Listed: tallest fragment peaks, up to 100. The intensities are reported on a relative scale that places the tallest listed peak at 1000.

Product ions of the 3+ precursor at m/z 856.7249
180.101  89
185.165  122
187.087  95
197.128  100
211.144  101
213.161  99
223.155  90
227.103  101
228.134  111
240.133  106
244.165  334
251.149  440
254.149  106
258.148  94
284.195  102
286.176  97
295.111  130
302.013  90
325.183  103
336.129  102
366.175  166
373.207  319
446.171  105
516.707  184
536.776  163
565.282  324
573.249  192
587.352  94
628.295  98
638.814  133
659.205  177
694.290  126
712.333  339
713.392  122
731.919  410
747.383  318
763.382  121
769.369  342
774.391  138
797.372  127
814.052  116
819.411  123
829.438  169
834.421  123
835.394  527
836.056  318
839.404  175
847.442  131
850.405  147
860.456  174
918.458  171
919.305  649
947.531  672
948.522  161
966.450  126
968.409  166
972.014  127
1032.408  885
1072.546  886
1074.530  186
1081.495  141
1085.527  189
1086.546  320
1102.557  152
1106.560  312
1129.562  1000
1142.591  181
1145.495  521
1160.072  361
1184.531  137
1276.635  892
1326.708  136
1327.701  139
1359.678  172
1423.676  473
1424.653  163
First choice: DM(ox)HGDSPYLIM(ox)FGPDIC(cam)GPGTKK [90%]
Modifications: oxidation on M2, oxidation on M11 and carbamidomethylation on C17; Molecular formula: C111H170N28O36S3; Calculated monoisotopic mass: 2567.1495 Da; Mass error: +1.3 ppm; Intensity explained: 46%; Stretches of unproven order: D1-M2, H3-S6, P7-L9, P14-D15, G18-K23
Fragment assignments:
1129.562 → y11
1276.635 → y12
1072.546 → y10
1032.408 → b9
835.394 → parent-64^3
1145.495 → b10
1423.676 → y13
769.369 → y21^3
712.333 → y13^2
565.282 → y11^2
747.383 → y7
573.249 → b10^2
516.707 → b9^2
659.205 → b6
860.456 → y8
1359.678 → y13-64
968.409 → b9-64
536.776 → y10^2
1081.495 → b10-64
638.814 → y12^2
446.171 → int. DIC(cam)G
336.129 → b3-64
587.352 → y6

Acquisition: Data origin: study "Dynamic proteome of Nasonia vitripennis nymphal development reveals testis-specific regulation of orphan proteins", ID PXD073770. The sample material stems from Nasonia vitripennis. enzyme=trypsin. For these measurements the instrument was Q Exactive HF.